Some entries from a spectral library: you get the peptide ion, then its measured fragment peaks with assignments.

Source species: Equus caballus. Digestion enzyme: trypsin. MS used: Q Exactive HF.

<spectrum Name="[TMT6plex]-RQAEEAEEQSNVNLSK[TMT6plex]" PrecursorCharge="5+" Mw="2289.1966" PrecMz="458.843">
<mzs>110.072 157.061 169.097 175.119 186.123 188.159 202.082 214.118 230.170 240.098 241.081 248.180 255.145 256.129 272.171 293.186 295.103 313.114 343.710 357.708 365.238 376.275 408.232 422.229 434.746 443.750 445.296 461.754 463.307 466.241 490.031 508.272 511.285 511.539 521.771 522.269 532.809 539.557 539.809 563.788 568.337 572.793 576.392 577.786 586.298 586.791 595.304 627.816 641.815 650.819 673.408 681.378 685.329 690.434 694.335 697.384 709.741 719.073 742.351 751.357 826.424 843.451 914.488 1043.534</mzs>
<intensities>292 57 52 149 85 53 216 80 564 110 111 677 46 51 46 52 42 73 160 240 52 913 362 842 52 193 51 61 1000 53 45 318 111 78 44 696 42 56 53 66 55 113 178 132 63 419 198 44 47 196 75 66 115 181 87 60 43 62 111 154 61 99 46 51</intensities>
<label>"" "" "" "" "int. NV-28" "" "int. SN" "int. NV" "intact tag" "" "" "" "" "" "" "b3(2+)" "" "" "" "b4(2+)" "" "y1" "" "b5(2+)" "" "" "y2-18" "" "y2" "" "" "" "" "" "" "b7(2+)" "" "" "" "" "b3-17" "" "y3" "b8-18(2+)" "" "b8(2+)" "" "" "b9-18(2+)" "b9(2+)" "y4-17" "" "b10-18(2+)" "y4" "b10(2+)" "b4-17" "" "" "b11-18(2+)" "b11(2+)" "b5-17" "b5" "b6" "b7"</label>
</spectrum>
Confidence: confident, 99%

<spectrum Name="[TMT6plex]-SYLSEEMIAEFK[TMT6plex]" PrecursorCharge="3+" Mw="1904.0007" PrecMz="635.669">
<mzs>110.072 120.081 155.081 157.133 173.092 176.160 185.128 188.159 199.071 201.087 217.082 217.137 229.167 230.170 231.112 233.095 241.081 245.131 248.180 259.092 261.090 262.176 289.207 314.171 317.202 328.113 331.688 346.124 359.249 375.273 376.275 382.213 396.210 452.271 462.254 469.739 480.265 522.339 523.344 565.354 592.347 593.349 651.384 652.386 662.371 680.381 705.415 722.421 723.423 763.418 781.429 791.413 808.422 809.424 836.508 892.459 894.476 910.471 920.454 937.464 938.466 1041.510 1051.499 1069.507</mzs>
<intensities>45 114 17 44 61 26 36 15 60 55 39 59 13 255 57 18 46 23 48 55 16 14 19 17 95 27 38 24 16 21 459 16 35 49 14 22 250 28 583 50 15 315 17 326 142 227 26 16 432 14 100 70 24 475 65 13 13 190 34 47 1000 45 16 247</intensities>
<label>"" "F immonium" "" "int. IA-28" "int. AE-28" "" "int. IA" "" "int. SE-18" "int. AE" "int. SE" "int. MI-28" "" "intact tag" "" "int. EM-28" "int. EE-18" "int. MI" "" "int. EE" "int. EM" "y2(2+)" "a1" "int. IAE" "b1" "int. SEE-18" "" "int. SEE" "y1-17" "" "y1" "" "" "a2" "b2-18" "" "b2" "" "y2" "a3" "" "b3" "" "y3" "b4-18" "b4" "y4-18" "" "y4" "" "a5" "b5-18" "" "b5" "y5" "" "" "a6" "b6-18" "" "b6" "a7" "b7-18" "b7"</label>
</spectrum>
Confidence: confident, 99%

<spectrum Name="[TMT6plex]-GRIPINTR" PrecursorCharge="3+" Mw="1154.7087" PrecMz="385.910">
<mzs>110.072 112.087 113.071 115.087 116.071 158.092 175.119 183.149 188.103 197.103 201.139 208.153 211.144 213.176 213.185 216.098 222.150 230.170 234.678 235.170 248.180 256.181 259.140 264.695 276.166 278.693 287.191 300.677 304.217 325.186 327.218 344.249 355.172 356.156 369.763 371.235 373.182 376.275 383.761 390.209 392.273 398.271 401.271 426.266 426.784 440.781 443.293 449.786 460.797 463.307 463.780 477.309 499.298 499.797 500.308 503.293 511.356 528.310 529.311 539.351 556.319 583.319 600.346 713.430</mzs>
<intensities>201 253 56 188 100 174 534 303 63 58 146 88 112 126 81 98 873 259 74 472 339 105 111 165 169 53 104 128 215 105 78 363 69 66 282 58 188 82 115 606 71 202 217 696 85 146 71 48 57 48 98 146 196 207 99 427 316 49 61 617 55 88 1000 158</intensities>
<label>"" "R-17 immonium" "" "" "" "y1-17" "y1" "int. IP-28" "int. NT-28" "" "" "" "int. IP" "" "" "int. NT" "b2(2+)" "intact tag" "" "" "" "" "y2-17" "" "y2" "b3(2+)" "b1" "y5(2+)" "" "int. PIN" "b4(2+)" "" "" "" "" "" "y3-17" "" "b5(2+)" "y3" "" "" "" "b2-17" "" "b6(2+)" "b2" "" "" "" "" "" "" "" "" "y4" "" "" "" "b3-17" "" "y5-17" "y5" "y6"</label>
</spectrum>
Confidence: confident, 99%

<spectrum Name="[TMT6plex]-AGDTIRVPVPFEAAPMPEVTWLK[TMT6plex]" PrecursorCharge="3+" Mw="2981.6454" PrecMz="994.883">
<mzs>120.081 153.102 155.081 155.118 159.092 188.160 198.124 199.108 201.106 212.103 217.133 226.118 227.102 229.100 230.170 245.128 273.212 297.192 301.207 325.187 326.171 374.171 376.275 377.238 409.208 422.247 445.208 473.255 473.328 489.359 555.845 569.842 574.303 639.334 675.439 677.905 691.903 726.367 727.369 742.426 756.424 776.486 777.945 791.942 813.463 826.461 827.461 875.554 875.987 925.529 941.507 1045.483 1046.486 1101.650 1110.687 1121.651 1138.678 1159.569 1329.743 1360.646 1361.647 1511.843 1625.921 1653.916</mzs>
<intensities>188 176 430 88 141 87 91 205 155 104 126 608 568 138 1000 137 88 263 90 208 309 200 867 149 124 134 108 391 162 620 151 130 91 341 485 115 114 125 140 246 798 544 174 664 190 140 629 246 114 175 139 256 467 457 139 134 138 84 203 115 138 93 210 126</intensities>
<label>"F immonium" "" "" "" "W immonium" "" "" "int. PE-28" "int. PM-28" "" "int. PF-28" "" "int. PE" "int. PM" "intact tag" "int. PF" "a1" "" "b1" "" "int. PEV" "int. PFE" "y1" "" "" "b6(2+)" "int. PFEA" "b3" "" "y2" "" "b9(2+)" "b4" "" "y3" "" "b11(2+)" "" "" "" "b12(2+)" "y4" "" "b13(2+)" "" "b6-17" "b14(2+)" "y5" "b15(2+)" "b7-17" "b16(2+)" "" "" "y7" "a9" "b9-17" "b9" "" "y9" "" "" "b12" "a14" "b14"</label>
</spectrum>
Confidence: confident, 99%